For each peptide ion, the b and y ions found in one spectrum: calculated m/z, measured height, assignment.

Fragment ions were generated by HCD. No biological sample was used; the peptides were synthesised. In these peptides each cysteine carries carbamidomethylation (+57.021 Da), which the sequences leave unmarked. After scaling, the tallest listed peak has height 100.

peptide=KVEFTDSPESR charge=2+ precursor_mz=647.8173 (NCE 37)
175.119 | 12 = y1+
228.171 | 11 = b2+
262.151 | 40 = y2+
357.213 | 7 = b3+
391.194 | 1 = y3+
488.246 | 17 = y4+
504.282 | 2 = b4+
575.278 | 100 = y5+
690.305 | 17 = y6+
720.356 | 2 = b6+
791.353 | 27 = y7+
938.421 | 36 = y8+
1067.464 | 64 = y9+
1166.532 | 26 = y10+

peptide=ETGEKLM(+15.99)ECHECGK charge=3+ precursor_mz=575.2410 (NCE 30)
147.113 | 6 = y1+
204.134 | 8 = y2+
231.098 | 12 = b2+
315.637 | 11 = y5++
364.165 | 20 = y3+
395.652 | 28 = y6++
460.173 | 3 = y7++
493.208 | 22 = y4+
533.691 | 12 = y8++
590.233 | 22 = y9++
616.258 | 2 = b10++
630.266 | 27 = y5+
654.281 | 30 = y10++
680.779 | 3 = b11++
718.802 | 8 = y11++
747.313 | 100 = y12++
789.305 | 12 = b13++
790.297 | 16 = y6+
797.837 | 22 = y13++
919.340 | 9 = y7+
934.419 | 2 = b8+
1066.375 | 3 = y8+
1179.459 | 3 = y9+

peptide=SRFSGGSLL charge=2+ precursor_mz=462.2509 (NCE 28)
132.102 | 48 = y1+
244.140 | 1 = b2+
245.186 | 11 = y2+
340.162 | 6 = b7++
396.704 | 2 = b8++
478.241 | 2 = b4+
535.262 | 2 = b5+
592.284 | 10 = b6+
679.316 | 100 = b7+
792.400 | 70 = b8+

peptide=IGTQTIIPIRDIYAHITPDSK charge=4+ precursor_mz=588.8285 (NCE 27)
147.113 | 13 = y1+
171.113 | 41 = b2+
234.145 | 100 = y2+
272.160 | 12 = b3+
382.205 | 8 = y10+++
399.211 | 8 = y7++
400.219 | 8 = b4+
446.225 | 7 = y4+
501.267 | 7 = b5+
542.626 | 9 = y14+++
547.272 | 16 = y5+
564.986 | 4 = b15+++
572.803 | 8 = y10++
580.321 | 50 = y15+++
604.854 | 4 = b11++
618.016 | 24 = y16+++
636.363 | 8 = b17+++
651.698 | 89 = y17+++
660.356 | 13 = y6+
694.385 | 30 = y18+++
707.056 | 11 = b19+++
728.067 | 22 = y19+++
736.067 | 4 = b20+++
747.074 | 89 = y20+++
778.446 | 3 = b14++
797.415 | 5 = y7+
813.436 | 33 = y14++
869.978 | 25 = y15++
926.520 | 11 = y16++
977.044 | 18 = y17++